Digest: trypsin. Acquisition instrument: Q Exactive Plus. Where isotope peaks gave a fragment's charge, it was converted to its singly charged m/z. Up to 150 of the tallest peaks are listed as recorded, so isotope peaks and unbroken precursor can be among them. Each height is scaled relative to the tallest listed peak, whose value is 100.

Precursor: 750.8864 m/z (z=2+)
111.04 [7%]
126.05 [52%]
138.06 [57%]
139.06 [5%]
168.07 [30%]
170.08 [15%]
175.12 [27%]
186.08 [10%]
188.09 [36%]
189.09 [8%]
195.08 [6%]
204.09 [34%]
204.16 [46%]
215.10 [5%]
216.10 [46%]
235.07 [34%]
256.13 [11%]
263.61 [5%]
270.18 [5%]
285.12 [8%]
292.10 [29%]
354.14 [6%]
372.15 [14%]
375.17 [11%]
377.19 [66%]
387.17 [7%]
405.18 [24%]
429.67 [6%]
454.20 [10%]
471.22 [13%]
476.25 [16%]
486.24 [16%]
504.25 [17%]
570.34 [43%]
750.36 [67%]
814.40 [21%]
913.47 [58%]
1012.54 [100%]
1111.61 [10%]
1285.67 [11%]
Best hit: TNSSVVVEDNPAIR
Est. probability: 99%
Competing matches: nothing close
Calculated mass: 1499.7580 Da
Mass error: +0.2 ppm
Backbone bonds with an ion: 7 of 13
Residues whose order the peaks leave open: T1-N2, E8-D9, N10-I13
Annotated peaks: 175.12 (y1), 216.10 (b2), 285.12 (b3-H2O), 372.15 (b4-H2O), 471.22 (b5-H2O), 570.34 (y5), 814.40 (y7), 913.47 (y8), 1012.54 (y9), 1111.61 (y10), 1285.67 (y12)